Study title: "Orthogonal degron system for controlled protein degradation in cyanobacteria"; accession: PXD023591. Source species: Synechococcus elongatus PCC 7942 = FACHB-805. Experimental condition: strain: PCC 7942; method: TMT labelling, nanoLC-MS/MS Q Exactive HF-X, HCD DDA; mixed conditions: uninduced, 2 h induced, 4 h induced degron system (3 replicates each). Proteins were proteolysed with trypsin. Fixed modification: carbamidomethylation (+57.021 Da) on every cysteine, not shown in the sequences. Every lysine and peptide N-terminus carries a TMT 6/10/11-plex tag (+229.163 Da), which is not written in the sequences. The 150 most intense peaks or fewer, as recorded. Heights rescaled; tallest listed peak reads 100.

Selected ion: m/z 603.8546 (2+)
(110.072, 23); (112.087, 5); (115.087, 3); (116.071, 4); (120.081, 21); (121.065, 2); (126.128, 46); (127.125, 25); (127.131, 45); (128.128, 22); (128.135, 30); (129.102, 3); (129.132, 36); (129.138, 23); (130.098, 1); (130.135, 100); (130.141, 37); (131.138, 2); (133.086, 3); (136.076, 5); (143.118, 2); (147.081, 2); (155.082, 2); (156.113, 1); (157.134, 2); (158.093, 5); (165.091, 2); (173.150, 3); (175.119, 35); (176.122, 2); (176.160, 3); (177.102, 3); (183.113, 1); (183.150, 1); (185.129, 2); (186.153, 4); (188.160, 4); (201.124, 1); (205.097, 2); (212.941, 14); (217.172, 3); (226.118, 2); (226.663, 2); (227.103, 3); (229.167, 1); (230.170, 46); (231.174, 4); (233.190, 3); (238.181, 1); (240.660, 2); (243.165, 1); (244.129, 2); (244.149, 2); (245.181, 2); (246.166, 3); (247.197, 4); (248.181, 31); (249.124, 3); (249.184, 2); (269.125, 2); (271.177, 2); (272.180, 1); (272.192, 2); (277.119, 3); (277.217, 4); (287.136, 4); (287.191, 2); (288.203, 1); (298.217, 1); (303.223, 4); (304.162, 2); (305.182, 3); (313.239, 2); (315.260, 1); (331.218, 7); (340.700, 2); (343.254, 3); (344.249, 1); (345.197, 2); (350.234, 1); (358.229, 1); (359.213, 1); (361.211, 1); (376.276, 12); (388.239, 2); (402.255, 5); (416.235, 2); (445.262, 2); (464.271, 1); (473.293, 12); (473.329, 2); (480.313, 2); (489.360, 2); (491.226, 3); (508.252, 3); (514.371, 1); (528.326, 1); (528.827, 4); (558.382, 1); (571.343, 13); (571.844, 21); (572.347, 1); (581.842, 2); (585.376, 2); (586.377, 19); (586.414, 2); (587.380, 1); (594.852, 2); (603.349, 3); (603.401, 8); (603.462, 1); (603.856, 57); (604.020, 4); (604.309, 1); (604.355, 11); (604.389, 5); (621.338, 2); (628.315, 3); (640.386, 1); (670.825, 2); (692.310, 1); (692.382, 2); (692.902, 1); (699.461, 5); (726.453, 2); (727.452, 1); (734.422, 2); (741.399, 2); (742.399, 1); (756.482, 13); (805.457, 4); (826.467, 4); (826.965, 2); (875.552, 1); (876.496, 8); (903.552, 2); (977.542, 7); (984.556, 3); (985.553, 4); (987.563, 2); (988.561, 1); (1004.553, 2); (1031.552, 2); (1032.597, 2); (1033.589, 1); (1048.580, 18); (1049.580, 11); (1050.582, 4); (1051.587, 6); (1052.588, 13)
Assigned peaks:
112.087	R-NH3 immonium
120.081	F immonium
126.128	tag reporter
127.125	tag reporter
127.131	tag reporter
128.128	tag reporter
128.135	tag reporter
129.132	tag reporter
129.138	tag reporter
130.135	tag reporter
130.141	tag reporter
131.138	tag reporter
158.093	y1-NH3
175.119	y1
176.122	y1 isotope
230.170	intact tag
231.174	intact tag isotope
287.136	y2-NH3
303.223	a1
304.162	y2
331.218	b1
402.255	b2
473.293	b3
491.226	y4-NH3
508.252	y4
558.382	a4
586.377	b4
587.380	b4 isotope
594.852	precursor-H2O++
603.856	precursor++
604.355	precursor++ isotope
621.338	y5
699.461	b5
734.422	y6
756.482	b6
805.457	y7
875.552	a7
876.496	y8
903.552	b7
1032.597	b8
Top hit: TAALLGFER
Conf.: 0.99
PTMs: only the fixed ones; Share of listed intensity explained: 63%; Cleavages seen: 8 of 8; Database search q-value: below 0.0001; Measured neutral mass: 1205.695 Da; Order not shown by the fragments: none